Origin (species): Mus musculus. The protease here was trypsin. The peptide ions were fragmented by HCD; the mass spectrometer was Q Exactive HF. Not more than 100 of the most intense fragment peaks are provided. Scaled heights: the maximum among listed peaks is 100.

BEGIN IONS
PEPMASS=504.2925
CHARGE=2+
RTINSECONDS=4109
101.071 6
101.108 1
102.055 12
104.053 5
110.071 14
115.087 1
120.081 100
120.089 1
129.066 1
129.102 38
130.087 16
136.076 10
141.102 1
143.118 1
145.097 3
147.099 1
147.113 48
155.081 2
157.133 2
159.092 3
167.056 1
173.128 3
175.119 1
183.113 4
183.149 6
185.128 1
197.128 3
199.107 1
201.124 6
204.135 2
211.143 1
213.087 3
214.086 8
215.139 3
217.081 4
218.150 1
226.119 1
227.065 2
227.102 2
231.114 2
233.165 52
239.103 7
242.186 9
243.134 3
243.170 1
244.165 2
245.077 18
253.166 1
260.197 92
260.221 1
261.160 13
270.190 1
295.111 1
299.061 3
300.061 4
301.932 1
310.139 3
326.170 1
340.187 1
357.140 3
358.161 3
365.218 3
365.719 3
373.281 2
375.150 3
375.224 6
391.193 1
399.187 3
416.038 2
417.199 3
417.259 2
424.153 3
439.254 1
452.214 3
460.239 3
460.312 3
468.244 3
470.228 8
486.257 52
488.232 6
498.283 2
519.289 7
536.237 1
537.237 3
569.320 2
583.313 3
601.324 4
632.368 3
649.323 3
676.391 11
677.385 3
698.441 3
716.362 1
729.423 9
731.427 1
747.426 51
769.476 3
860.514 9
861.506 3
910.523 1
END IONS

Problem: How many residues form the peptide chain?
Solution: Residues: 9.

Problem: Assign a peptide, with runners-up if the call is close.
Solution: {"FLASESLIK": "confident, 99%"}

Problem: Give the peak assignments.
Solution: y1 +K at 147.113 | y2 +I at 260.197 | y3 +L at 373.281 | y4 +S at 460.312 | y6 +SE at 676.391 | y7 +A at 747.426 | y8 +L at 860.514 | b2 +FL at 261.160 | y1-H2O at 129.102 | y1-NH3 at 130.087 | y2-H2O at 242.186 | y2-NH3 at 243.170 | a2 at 233.165 | internal LA-CO at 157.133 | internal SL-CO at 173.128 | internal SL-H2O at 183.113 | internal LA at 185.128 | internal SL at 201.124 | internal SE at 217.081 | internal ASES at 375.150 | internal SESL at 417.199 | immonium K at 101.108 | immonium E at 102.055 | immonium F at 120.081

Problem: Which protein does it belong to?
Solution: Large ribosomal subunit protein uL1 (Rpl10a, P53026), residues 110 to 118.

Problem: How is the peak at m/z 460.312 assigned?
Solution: m/z 460.312 is y4: the last 4 residues (SLIK), charge 1+.

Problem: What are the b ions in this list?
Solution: b2.